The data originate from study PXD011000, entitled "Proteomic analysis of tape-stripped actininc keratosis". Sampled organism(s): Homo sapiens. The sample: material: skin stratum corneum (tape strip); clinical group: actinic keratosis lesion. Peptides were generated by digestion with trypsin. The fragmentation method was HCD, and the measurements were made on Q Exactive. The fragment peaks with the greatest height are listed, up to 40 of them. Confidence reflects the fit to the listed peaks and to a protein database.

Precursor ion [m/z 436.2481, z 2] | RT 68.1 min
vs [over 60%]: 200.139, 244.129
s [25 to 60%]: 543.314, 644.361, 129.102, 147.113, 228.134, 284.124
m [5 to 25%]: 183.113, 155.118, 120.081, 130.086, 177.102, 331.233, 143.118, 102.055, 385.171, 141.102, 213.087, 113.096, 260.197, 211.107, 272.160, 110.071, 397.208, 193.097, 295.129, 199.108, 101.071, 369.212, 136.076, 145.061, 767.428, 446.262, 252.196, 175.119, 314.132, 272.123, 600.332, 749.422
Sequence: NLTPDALK
Estimated probability: 99%
Alternatives: none
Modified residues: none
Chemical formula: C38H66N10O13
Monoisotopic mass: 870.4811 Da
Precursor mass error: +0.6 ppm
Bond coverage: 6 of 7
From protein: Calpain-1 catalytic subunit (CAPN1, P07384)
Observed mass: 870.482 Da
Cleavage: one end was not made by the enzyme
Order not fixed by the main ion series: N1-L2
Fragment ions: 129.102 is y1-H2O; 130.086 is y1-NH3; 147.113 is y1; 199.108 is internal TP; 200.139 is a2; 211.107 is b2-NH3; 213.087 is internal PD; 228.134 is b2; 260.197 is y2; 272.160 is y5^2; 284.124 is internal PDA; 314.132 is internal TPD; 331.233 is y3; 385.171 is internal TPDA; 397.208 is internal PDAL; 446.262 is y4; 543.314 is y5; 644.361 is y6